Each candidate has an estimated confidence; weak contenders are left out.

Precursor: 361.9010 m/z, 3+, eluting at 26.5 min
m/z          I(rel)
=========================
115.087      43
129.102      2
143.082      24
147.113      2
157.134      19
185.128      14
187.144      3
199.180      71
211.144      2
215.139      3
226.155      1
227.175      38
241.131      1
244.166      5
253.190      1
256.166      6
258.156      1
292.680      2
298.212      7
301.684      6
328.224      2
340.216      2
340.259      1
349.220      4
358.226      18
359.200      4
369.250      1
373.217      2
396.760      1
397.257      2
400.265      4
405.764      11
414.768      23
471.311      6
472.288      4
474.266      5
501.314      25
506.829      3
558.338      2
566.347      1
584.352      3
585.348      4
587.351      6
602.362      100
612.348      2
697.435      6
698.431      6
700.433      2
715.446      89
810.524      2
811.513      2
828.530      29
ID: AAILLTTRPK
Chance of being right: 99%
Modified residues: none; Molecular formula: C49H90N14O13; Mass error: -0.0 ppm; Explained intensity: 93%; Cleavages seen: 9 of 9
Interpreted peaks: a2 115.087, y1-H2O 129.102, b2 143.082, y1 147.113, internal AI-CO 157.134, internal AI 185.128, internal LT-CO 187.144, internal IL-CO 199.180, internal LT 215.139, y2-H2O 226.155, internal IL 227.175, y2 244.166, b3 256.166, internal TR 258.156, y5-H2O(2+) 292.680, internal AIL 298.212, y5(2+) 301.684, internal LLT 328.224, internal ILL 340.259, y6-H2O(2+) 349.220, y6(2+) 358.226, b4 369.250, y3 400.265, y7-H2O(2+) 405.764, y7(2+) 414.768, y8(2+) 471.311, internal LTTR 472.288, y4 501.314, y9(2+) 506.829, y5-H2O 584.352, y5 602.362, y6-H2O 697.435, y6 715.446, y7-H2O 810.524, y7 828.530

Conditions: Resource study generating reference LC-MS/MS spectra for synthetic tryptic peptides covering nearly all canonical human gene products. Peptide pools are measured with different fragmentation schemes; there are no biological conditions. The technique used to fragment the peptides was HCD. These are synthetic peptides, not a digest.